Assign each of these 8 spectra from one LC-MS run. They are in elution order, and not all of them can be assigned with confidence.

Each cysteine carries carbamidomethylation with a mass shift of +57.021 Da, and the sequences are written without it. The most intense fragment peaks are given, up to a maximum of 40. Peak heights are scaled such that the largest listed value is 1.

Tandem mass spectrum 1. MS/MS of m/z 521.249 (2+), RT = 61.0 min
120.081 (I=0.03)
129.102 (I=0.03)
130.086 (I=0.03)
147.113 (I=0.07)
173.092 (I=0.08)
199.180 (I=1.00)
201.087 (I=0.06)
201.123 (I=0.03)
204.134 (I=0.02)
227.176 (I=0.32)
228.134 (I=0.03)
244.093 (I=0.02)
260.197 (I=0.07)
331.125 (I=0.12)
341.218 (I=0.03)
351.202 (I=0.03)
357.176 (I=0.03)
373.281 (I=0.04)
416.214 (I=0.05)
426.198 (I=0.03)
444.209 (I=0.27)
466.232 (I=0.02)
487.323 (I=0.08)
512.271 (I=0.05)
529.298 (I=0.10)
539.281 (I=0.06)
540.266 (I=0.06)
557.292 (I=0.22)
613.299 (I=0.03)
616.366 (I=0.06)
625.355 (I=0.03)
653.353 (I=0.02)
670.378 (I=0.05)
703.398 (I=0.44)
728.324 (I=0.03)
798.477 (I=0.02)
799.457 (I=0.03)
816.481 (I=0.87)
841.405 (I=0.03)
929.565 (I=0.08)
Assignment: AELDFDFGK
Confidence: very likely, 90%
Other possibilities: -
Share of listed intensity explained: 10%
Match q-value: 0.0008
Termini: one end was not made by the enzyme
Labelled peaks:
120.081 (I=0.03) <immonium F>
129.102 (I=0.03) <y1-H2O>
130.086 (I=0.03) <y1-NH3>
147.113 (I=0.07) <y1>
173.092 (I=0.08) <a2>
199.180 (I=1.00) <?>
201.087 (I=0.06) <b2>
201.123 (I=0.03) <?>
204.134 (I=0.02) <y2>
227.176 (I=0.32) <?>
228.134 (I=0.03) <?>
244.093 (I=0.02) <?>
260.197 (I=0.07) <?>
331.125 (I=0.12) <?>
341.218 (I=0.03) <?>
351.202 (I=0.03) <y3>
357.176 (I=0.03) <?>
373.281 (I=0.04) <?>
416.214 (I=0.05) <?>
426.198 (I=0.03) <?>
444.209 (I=0.27) <?>
466.232 (I=0.02) <y4>
487.323 (I=0.08) <?>
512.271 (I=0.05) <?>
529.298 (I=0.10) <?>
539.281 (I=0.06) <?>
540.266 (I=0.06) <?>
557.292 (I=0.22) <?>
613.299 (I=0.03) <y5>
616.366 (I=0.06) <?>
625.355 (I=0.03) <?>
653.353 (I=0.02) <?>
670.378 (I=0.05) <?>
703.398 (I=0.44) <?>
728.324 (I=0.03) <y6>
798.477 (I=0.02) <?>
799.457 (I=0.03) <?>
816.481 (I=0.87) <?>
841.405 (I=0.03) <y7>
929.565 (I=0.08) <?>

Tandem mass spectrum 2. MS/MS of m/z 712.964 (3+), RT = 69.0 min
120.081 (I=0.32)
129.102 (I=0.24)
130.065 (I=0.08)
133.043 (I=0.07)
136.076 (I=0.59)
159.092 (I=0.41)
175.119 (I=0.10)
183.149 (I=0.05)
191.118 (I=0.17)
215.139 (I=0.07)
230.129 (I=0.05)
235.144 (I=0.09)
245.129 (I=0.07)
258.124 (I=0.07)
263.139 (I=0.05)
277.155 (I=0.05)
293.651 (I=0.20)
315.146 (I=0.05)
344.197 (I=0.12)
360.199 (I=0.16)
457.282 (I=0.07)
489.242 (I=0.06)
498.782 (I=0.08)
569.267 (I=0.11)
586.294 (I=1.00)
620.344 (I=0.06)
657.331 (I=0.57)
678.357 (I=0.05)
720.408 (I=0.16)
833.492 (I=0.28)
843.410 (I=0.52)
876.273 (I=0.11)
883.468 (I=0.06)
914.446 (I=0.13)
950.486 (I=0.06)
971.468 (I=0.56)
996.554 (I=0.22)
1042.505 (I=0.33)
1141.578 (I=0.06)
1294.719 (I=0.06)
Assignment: AFGDVDAFPLCVNTTDVDK plus an iron(III) ion in place of three protons (+52.911 Da), site not determined
Confidence: long shot, 30%
Other possibilities: -
Labelled peaks:
120.081 (I=0.32) <immonium F>
129.102 (I=0.24) <y1-H2O>
130.065 (I=0.08) <?>
133.043 (I=0.07) <immonium C(cam)>
136.076 (I=0.59) <?>
159.092 (I=0.41) <?>
175.119 (I=0.10) <?>
183.149 (I=0.05) <?>
191.118 (I=0.17) <a2>
215.139 (I=0.07) <?>
230.129 (I=0.05) <?>
235.144 (I=0.09) <?>
245.129 (I=0.07) <?>
258.124 (I=0.07) <b3-H2O>
263.139 (I=0.05) <?>
277.155 (I=0.05) <?>
293.651 (I=0.20) <?>
315.146 (I=0.05) <?>
344.197 (I=0.12) <?>
360.199 (I=0.16) <?>
457.282 (I=0.07) <?>
489.242 (I=0.06) <?>
498.782 (I=0.08) <?>
569.267 (I=0.11) <?>
586.294 (I=1.00) <?>
620.344 (I=0.06) <?>
657.331 (I=0.57) <?>
678.357 (I=0.05) <?>
720.408 (I=0.16) <?>
833.492 (I=0.28) <?>
843.410 (I=0.52) <?>
876.273 (I=0.11) <b8>
883.468 (I=0.06) <?>
914.446 (I=0.13) <?>
950.486 (I=0.06) <?>
971.468 (I=0.56) <?>
996.554 (I=0.22) <?>
1042.505 (I=0.33) <?>
1141.578 (I=0.06) <?>
1294.719 (I=0.06) <?>

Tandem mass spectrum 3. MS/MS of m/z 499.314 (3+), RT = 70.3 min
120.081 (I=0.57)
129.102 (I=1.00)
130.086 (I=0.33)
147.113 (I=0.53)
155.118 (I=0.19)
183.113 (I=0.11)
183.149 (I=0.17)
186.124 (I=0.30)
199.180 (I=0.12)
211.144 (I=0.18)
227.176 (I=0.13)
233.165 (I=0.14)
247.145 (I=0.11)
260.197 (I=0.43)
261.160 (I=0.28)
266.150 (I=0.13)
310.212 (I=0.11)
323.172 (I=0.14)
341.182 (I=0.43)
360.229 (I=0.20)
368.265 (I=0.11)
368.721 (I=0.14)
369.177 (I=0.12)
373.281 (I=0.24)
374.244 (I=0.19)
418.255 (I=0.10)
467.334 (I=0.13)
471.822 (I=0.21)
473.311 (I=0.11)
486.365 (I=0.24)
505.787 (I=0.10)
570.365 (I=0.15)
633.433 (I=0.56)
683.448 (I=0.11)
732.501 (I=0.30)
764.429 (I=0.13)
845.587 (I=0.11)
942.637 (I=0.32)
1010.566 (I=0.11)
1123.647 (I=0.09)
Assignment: GET[Dehydrated]VGKPLVFLILK
Confidence: likely, 70%
Other possibilities: GE[Dehydrated]TVGKPLVFLILK (long shot, 15%)
The doubt is over which residue is modified.
Labelled peaks, assuming the first:
120.081 (I=0.57) <immonium F>
129.102 (I=1.00) <y1-H2O>
130.086 (I=0.33) <y1-NH3>
147.113 (I=0.53) <y1>
155.118 (I=0.19) <int T[Dehydrated]V-CO>
183.113 (I=0.11) <int T[Dehydrated]V>
183.149 (I=0.17) <int PL-CO>
186.124 (I=0.30) <int GK>
199.180 (I=0.12) <int LI-CO>
211.144 (I=0.18) <int PL>
227.176 (I=0.13) <int LI>
233.165 (I=0.14) <int FL-CO>
247.145 (I=0.11) <int VF>
260.197 (I=0.43) <y2>
261.160 (I=0.28) <int FL>
266.150 (I=0.13) <?>
310.212 (I=0.11) <int PLV>
323.172 (I=0.14) <?>
341.182 (I=0.43) <a4>
360.229 (I=0.20) <int LVF>
368.265 (I=0.11) <?>
368.721 (I=0.14) <?>
369.177 (I=0.12) <b4>
373.281 (I=0.24) <y3>
374.244 (I=0.19) <int FLI>
418.255 (I=0.10) <?>
467.334 (I=0.13) <?>
471.822 (I=0.21) <y8++>
473.311 (I=0.11) <int LVFL>
486.365 (I=0.24) <y4>
505.787 (I=0.10) <b10++>
570.365 (I=0.15) <int PLVFL>
633.433 (I=0.56) <y5>
683.448 (I=0.11) <int PLVFLI>
732.501 (I=0.30) <y6>
764.429 (I=0.13) <b8>
845.587 (I=0.11) <y7>
942.637 (I=0.32) <y8>
1010.566 (I=0.11) <b10>
1123.647 (I=0.09) <b11>

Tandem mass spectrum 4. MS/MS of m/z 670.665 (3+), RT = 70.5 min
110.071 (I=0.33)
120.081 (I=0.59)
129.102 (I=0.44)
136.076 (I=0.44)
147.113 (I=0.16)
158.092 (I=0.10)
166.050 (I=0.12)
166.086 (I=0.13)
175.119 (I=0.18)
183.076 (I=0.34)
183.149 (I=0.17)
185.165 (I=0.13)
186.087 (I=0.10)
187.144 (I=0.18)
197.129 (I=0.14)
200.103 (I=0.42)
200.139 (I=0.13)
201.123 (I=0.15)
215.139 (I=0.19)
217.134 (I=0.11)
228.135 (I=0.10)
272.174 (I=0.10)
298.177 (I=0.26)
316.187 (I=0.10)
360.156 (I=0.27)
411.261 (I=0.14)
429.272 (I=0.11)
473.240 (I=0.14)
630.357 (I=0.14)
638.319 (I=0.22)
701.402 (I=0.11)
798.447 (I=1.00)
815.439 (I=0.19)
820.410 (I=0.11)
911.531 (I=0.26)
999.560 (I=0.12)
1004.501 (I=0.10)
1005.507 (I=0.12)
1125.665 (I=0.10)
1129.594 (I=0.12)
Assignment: AQEQGVMHYISKPFDLF
Confidence: very likely, 85%
Other possibilities: -
Share of listed intensity explained: 36%
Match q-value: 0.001
Termini: one end was not made by the enzyme
Labelled peaks:
110.071 (I=0.33) <immonium H>
120.081 (I=0.59) <immonium F>
129.102 (I=0.44) <?>
136.076 (I=0.44) <immonium Y>
147.113 (I=0.16) <?>
158.092 (I=0.10) <?>
166.050 (I=0.12) <?>
166.086 (I=0.13) <y1>
175.119 (I=0.18) <?>
183.076 (I=0.34) <b2-NH3>
183.149 (I=0.17) <?>
185.165 (I=0.13) <?>
186.087 (I=0.10) <?>
187.144 (I=0.18) <?>
197.129 (I=0.14) <?>
200.103 (I=0.42) <b2>
200.139 (I=0.13) <?>
201.123 (I=0.15) <?>
215.139 (I=0.19) <?>
217.134 (I=0.11) <?>
228.135 (I=0.10) <?>
272.174 (I=0.10) <?>
298.177 (I=0.26) <?>
316.187 (I=0.10) <?>
360.156 (I=0.27) <int PFD>
411.261 (I=0.14) <?>
429.272 (I=0.11) <?>
473.240 (I=0.14) <int PFDL>
630.357 (I=0.14) <?>
638.319 (I=0.22) <y5>
701.402 (I=0.11) <?>
798.447 (I=1.00) <?>
815.439 (I=0.19) <?>
820.410 (I=0.11) <?>
911.531 (I=0.26) <?>
999.560 (I=0.12) <?>
1004.501 (I=0.10) <?>
1005.507 (I=0.12) <?>
1125.665 (I=0.10) <?>
1129.594 (I=0.12) <y9>

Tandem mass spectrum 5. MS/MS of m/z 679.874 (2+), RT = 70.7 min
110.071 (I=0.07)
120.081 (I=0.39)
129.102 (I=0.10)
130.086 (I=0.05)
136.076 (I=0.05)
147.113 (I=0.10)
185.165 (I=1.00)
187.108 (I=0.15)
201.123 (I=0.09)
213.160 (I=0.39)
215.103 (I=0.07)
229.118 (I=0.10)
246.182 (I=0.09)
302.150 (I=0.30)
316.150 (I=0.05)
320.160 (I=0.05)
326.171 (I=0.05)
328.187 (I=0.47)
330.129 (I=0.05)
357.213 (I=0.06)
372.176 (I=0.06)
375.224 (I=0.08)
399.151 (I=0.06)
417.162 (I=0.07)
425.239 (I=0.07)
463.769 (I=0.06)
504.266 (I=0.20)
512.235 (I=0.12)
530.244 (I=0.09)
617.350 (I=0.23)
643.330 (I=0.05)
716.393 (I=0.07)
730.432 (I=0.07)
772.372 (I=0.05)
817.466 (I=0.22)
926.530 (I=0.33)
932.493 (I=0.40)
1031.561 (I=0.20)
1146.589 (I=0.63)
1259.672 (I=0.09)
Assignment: VLDVDSIIEEVK
Confidence: near certain, 99%
Other possibilities: -
Share of listed intensity explained: 73%
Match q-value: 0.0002
Termini: one end was not made by the enzyme
Labelled peaks:
110.071 (I=0.07) <?>
120.081 (I=0.39) <?>
129.102 (I=0.10) <y1-H2O>
130.086 (I=0.05) <y1-NH3>
136.076 (I=0.05) <?>
147.113 (I=0.10) <y1>
185.165 (I=1.00) <a2>
187.108 (I=0.15) <int DV-CO>
201.123 (I=0.09) <int SI>
213.160 (I=0.39) <b2>
215.103 (I=0.07) <int DV>
229.118 (I=0.10) <int LD>
246.182 (I=0.09) <y2>
302.150 (I=0.30) <?>
316.150 (I=0.05) <int DSI>
320.160 (I=0.05) <?>
326.171 (I=0.05) <?>
328.187 (I=0.47) <b3>
330.129 (I=0.05) <int DVD>
357.213 (I=0.06) <y3-H2O>
372.176 (I=0.06) <int IEE>
375.224 (I=0.08) <y3>
399.151 (I=0.06) <?>
417.162 (I=0.07) <int DVDS>
425.239 (I=0.07) <?>
463.769 (I=0.06) <?>
504.266 (I=0.20) <y4>
512.235 (I=0.12) <?>
530.244 (I=0.09) <?>
617.350 (I=0.23) <y5>
643.330 (I=0.05) <?>
716.393 (I=0.07) <?>
730.432 (I=0.07) <y6>
772.372 (I=0.05) <?>
817.466 (I=0.22) <y7>
926.530 (I=0.33) <?>
932.493 (I=0.40) <y8>
1031.561 (I=0.20) <y9>
1146.589 (I=0.63) <y10>
1259.672 (I=0.09) <y11>

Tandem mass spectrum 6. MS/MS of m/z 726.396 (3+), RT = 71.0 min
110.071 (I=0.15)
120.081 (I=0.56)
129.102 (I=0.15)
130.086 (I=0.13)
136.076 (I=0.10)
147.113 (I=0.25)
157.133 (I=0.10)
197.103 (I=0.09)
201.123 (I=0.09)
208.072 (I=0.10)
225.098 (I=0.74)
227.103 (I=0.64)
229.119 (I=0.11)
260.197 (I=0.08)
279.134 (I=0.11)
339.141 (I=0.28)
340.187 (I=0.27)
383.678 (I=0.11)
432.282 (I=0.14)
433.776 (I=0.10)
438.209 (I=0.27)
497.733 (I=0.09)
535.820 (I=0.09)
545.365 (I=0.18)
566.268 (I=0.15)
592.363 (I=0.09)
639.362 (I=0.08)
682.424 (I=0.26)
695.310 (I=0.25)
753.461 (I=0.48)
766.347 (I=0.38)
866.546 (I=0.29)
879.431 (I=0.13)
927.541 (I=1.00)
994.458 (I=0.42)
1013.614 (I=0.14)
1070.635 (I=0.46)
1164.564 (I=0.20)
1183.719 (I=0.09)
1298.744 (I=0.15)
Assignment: SHNVQEALDLGFIAHLATIK
Confidence: near certain, 99%
Other possibilities: -
Share of listed intensity explained: 75%
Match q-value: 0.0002
Termini: one end was not made by the enzyme
Labelled peaks:
110.071 (I=0.15) <immonium H>
120.081 (I=0.56) <immonium F>
129.102 (I=0.15) <y1-H2O>
130.086 (I=0.13) <y1-NH3>
136.076 (I=0.10) <?>
147.113 (I=0.25) <y1>
157.133 (I=0.10) <?>
197.103 (I=0.09) <a2>
201.123 (I=0.09) <int LD-CO>
208.072 (I=0.10) <?>
225.098 (I=0.74) <b2>
227.103 (I=0.64) <?>
229.119 (I=0.11) <int LD>
260.197 (I=0.08) <y2>
279.134 (I=0.11) <?>
339.141 (I=0.28) <b3>
340.187 (I=0.27) <?>
383.678 (I=0.11) <b7++>
432.282 (I=0.14) <y4>
433.776 (I=0.10) <y8++>
438.209 (I=0.27) <b4>
497.733 (I=0.09) <b9++>
535.820 (I=0.09) <y10++>
545.365 (I=0.18) <y5>
566.268 (I=0.15) <b5>
592.363 (I=0.09) <y11++>
639.362 (I=0.08) <?>
682.424 (I=0.26) <y6>
695.310 (I=0.25) <b6>
753.461 (I=0.48) <y7>
766.347 (I=0.38) <b7>
866.546 (I=0.29) <y8>
879.431 (I=0.13) <b8>
927.541 (I=1.00) <?>
994.458 (I=0.42) <b9>
1013.614 (I=0.14) <y9>
1070.635 (I=0.46) <y10>
1164.564 (I=0.20) <b11>
1183.719 (I=0.09) <y11>
1298.744 (I=0.15) <y12>

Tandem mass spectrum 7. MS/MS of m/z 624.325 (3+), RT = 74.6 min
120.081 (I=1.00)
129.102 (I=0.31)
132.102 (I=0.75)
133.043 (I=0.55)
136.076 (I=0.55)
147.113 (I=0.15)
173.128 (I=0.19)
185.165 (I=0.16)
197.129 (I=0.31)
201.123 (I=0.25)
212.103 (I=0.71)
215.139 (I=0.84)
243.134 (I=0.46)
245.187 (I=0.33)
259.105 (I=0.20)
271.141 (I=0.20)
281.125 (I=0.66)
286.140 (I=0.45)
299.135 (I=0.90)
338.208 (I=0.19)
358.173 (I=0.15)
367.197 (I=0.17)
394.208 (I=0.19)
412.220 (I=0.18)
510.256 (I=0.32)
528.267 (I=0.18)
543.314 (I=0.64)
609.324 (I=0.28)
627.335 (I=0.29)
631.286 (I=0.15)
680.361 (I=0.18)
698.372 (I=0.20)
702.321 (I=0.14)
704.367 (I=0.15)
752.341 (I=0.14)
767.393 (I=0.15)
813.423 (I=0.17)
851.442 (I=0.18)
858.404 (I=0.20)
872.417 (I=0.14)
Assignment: EILGDVACISGNVPNSLL
Confidence: very likely, 90%
Other possibilities: -
Share of listed intensity explained: 61%
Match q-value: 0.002
Termini: one end was not made by the enzyme
Labelled peaks:
120.081 (I=1.00) <?>
129.102 (I=0.31) <?>
132.102 (I=0.75) <y1>
133.043 (I=0.55) <immonium C(cam)>
136.076 (I=0.55) <?>
147.113 (I=0.15) <?>
173.128 (I=0.19) <?>
185.165 (I=0.16) <?>
197.129 (I=0.31) <?>
201.123 (I=0.25) <?>
212.103 (I=0.71) <?>
215.139 (I=0.84) <a2>
243.134 (I=0.46) <b2>
245.187 (I=0.33) <y2>
259.105 (I=0.20) <int SGN>
271.141 (I=0.20) <int GNV>
281.125 (I=0.66) <int PNS-H2O>
286.140 (I=0.45) <int LGD>
299.135 (I=0.90) <int PNS>
338.208 (I=0.19) <b3-H2O>
358.173 (I=0.15) <int SGNV>
367.197 (I=0.17) <?>
394.208 (I=0.19) <?>
412.220 (I=0.18) <int PNSL>
510.256 (I=0.32) <b5-H2O>
528.267 (I=0.18) <b5>
543.314 (I=0.64) <y5>
609.324 (I=0.28) <b6-H2O>
627.335 (I=0.29) <b6>
631.286 (I=0.15) <?>
680.361 (I=0.18) <b7-H2O>
698.372 (I=0.20) <b7>
702.321 (I=0.14) <?>
704.367 (I=0.15) <?>
752.341 (I=0.14) <?>
767.393 (I=0.15) <?>
813.423 (I=0.17) <?>
851.442 (I=0.18) <?>
858.404 (I=0.20) <b8>
872.417 (I=0.14) <?>

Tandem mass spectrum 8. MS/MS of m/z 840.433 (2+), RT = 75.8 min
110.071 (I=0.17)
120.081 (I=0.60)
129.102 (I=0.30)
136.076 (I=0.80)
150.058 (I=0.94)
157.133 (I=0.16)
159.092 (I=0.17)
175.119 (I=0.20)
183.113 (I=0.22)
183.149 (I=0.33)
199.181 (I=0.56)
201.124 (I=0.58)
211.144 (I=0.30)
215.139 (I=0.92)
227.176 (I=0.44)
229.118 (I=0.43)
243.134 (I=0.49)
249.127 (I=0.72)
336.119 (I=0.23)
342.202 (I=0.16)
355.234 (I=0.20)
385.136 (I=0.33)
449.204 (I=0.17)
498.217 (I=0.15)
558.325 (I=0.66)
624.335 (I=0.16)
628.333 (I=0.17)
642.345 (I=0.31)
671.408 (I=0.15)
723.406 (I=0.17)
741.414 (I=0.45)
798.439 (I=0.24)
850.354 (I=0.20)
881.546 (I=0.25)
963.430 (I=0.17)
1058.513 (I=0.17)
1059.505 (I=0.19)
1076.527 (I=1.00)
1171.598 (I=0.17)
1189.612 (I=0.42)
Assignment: IIQGTEVGYDLIEVM
Confidence: near certain, 99%
Other possibilities: -
Share of listed intensity explained: 69%
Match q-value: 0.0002
Termini: one end was not made by the enzyme
Labelled peaks:
110.071 (I=0.17) <?>
120.081 (I=0.60) <?>
129.102 (I=0.30) <?>
136.076 (I=0.80) <immonium Y>
150.058 (I=0.94) <y1>
157.133 (I=0.16) <?>
159.092 (I=0.17) <?>
175.119 (I=0.20) <?>
183.113 (I=0.22) <?>
183.149 (I=0.33) <?>
199.181 (I=0.56) <a2>
201.124 (I=0.58) <int EV-CO>
211.144 (I=0.30) <?>
215.139 (I=0.92) <int IE-CO>
227.176 (I=0.44) <b2>
229.118 (I=0.43) <int EV>
243.134 (I=0.49) <int IE>
249.127 (I=0.72) <y2>
336.119 (I=0.23) <int GYD>
342.202 (I=0.16) <int DLI>
355.234 (I=0.20) <b3>
385.136 (I=0.33) <?>
449.204 (I=0.17) <int EVGY>
498.217 (I=0.15) <?>
558.325 (I=0.66) <?>
624.335 (I=0.16) <b6-H2O>
628.333 (I=0.17) <?>
642.345 (I=0.31) <b6>
671.408 (I=0.15) <?>
723.406 (I=0.17) <b7-H2O>
741.414 (I=0.45) <b7>
798.439 (I=0.24) <b8>
850.354 (I=0.20) <?>
881.546 (I=0.25) <?>
963.430 (I=0.17) <?>
1058.513 (I=0.17) <b10-H2O>
1059.505 (I=0.19) <b10-NH3>
1076.527 (I=1.00) <b10>
1171.598 (I=0.17) <b11-H2O>
1189.612 (I=0.42) <b11>

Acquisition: Proteins were proteolysed with trypsin. Spectra from Orbitrap Exploris 480, fragmentation method HCD.